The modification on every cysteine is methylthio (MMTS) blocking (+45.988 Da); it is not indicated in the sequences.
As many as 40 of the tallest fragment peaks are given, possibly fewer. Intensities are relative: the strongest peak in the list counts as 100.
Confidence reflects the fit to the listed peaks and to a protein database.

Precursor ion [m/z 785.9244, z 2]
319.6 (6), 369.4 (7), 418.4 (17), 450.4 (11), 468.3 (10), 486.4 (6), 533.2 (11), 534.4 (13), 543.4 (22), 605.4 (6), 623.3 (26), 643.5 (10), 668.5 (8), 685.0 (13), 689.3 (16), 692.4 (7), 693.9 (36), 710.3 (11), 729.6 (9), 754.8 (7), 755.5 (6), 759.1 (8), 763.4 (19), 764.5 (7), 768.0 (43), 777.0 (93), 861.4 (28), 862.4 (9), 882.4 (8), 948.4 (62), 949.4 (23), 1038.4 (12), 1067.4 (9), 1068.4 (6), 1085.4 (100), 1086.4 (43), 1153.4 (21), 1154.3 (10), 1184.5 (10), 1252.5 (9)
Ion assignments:
m/z 418.4: y(4)
m/z 468.3: b(5)-H2O
m/z 486.4: b(5)
m/z 533.2: y(5)
m/z 534.4: y(11)-H2O++
m/z 543.4: y(11)++
m/z 605.4: b(6)-H2O
m/z 623.3: b(6)
m/z 643.5: y(13)++
m/z 685.0: y(14)-H2O++
m/z 689.3: y(7)
m/z 692.4: b(7)-H2O
m/z 693.9: y(14)++
m/z 710.3: b(7)
m/z 729.6: y(15)++
m/z 763.4: b(8)-H2O
m/z 764.5: b(8)-H2O isotope
m/z 777.0: p-H2O++
m/z 861.4: y(9)
m/z 862.4: y(9) isotope
m/z 882.4: b(9)
m/z 948.4: y(10)
m/z 949.4: y(10) isotope
m/z 1038.4: b(11)
m/z 1067.4: y(11)-H2O
m/z 1068.4: y(11)-H2O isotope
m/z 1085.4: y(11)
m/z 1086.4: y(11) isotope
m/z 1153.4: b(12)
m/z 1154.3: b(12) isotope
m/z 1184.5: y(12)
m/z 1252.5: b(13)
Proposed peptide: LATTVHSATGVDVTAK
Confidence: almost certain, 99%
Other candidates: none
Calculated mass: 1569.8362 Da | Error: -1.3 ppm | Matched intensity: 88% | Bond coverage: 11 of 15 | Observed mass: 1569.834 Da | Order not shown by the fragments: A8-T9, G10-V11, T14-K16

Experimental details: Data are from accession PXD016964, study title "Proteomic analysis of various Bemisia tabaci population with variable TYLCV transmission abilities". The biological source of the sample is Bemisia tabaci. Conditions of this sample: material: whole adult insects; medium: cotton seedlings. Digestion enzyme: trypsin. Instrument used: LTQ Orbitrap Velos. Fragments were measured at unit resolution, so match them within 0.5 m/z.